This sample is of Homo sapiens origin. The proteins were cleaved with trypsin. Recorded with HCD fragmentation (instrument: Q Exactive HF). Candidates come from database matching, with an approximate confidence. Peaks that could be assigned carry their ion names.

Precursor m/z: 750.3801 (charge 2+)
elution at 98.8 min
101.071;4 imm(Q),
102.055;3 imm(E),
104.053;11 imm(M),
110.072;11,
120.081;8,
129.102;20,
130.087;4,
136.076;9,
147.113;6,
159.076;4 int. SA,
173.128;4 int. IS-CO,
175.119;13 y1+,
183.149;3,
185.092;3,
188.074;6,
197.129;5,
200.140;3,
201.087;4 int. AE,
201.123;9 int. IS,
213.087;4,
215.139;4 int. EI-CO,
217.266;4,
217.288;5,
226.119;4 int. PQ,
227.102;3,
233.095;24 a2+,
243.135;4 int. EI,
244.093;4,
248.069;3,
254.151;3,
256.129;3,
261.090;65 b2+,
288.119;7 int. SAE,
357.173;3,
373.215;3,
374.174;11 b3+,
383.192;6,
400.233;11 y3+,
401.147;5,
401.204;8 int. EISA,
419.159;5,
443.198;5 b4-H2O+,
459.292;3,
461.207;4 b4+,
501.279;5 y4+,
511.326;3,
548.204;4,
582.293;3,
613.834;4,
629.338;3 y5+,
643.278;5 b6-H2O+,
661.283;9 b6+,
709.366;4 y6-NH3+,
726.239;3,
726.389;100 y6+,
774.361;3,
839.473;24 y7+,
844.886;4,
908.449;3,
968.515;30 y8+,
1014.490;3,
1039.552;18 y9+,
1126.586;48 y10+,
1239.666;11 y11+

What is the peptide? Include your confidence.
* MEISAELPQTPQR [99%]

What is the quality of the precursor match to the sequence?
Calculated m/z: 750.3798; error: +0.4 ppm.

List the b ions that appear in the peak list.
b2, b3, b4 and b6.

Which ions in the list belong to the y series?
y1, y3, y4, y5, y6, y7, y8, y9, y10 and y11.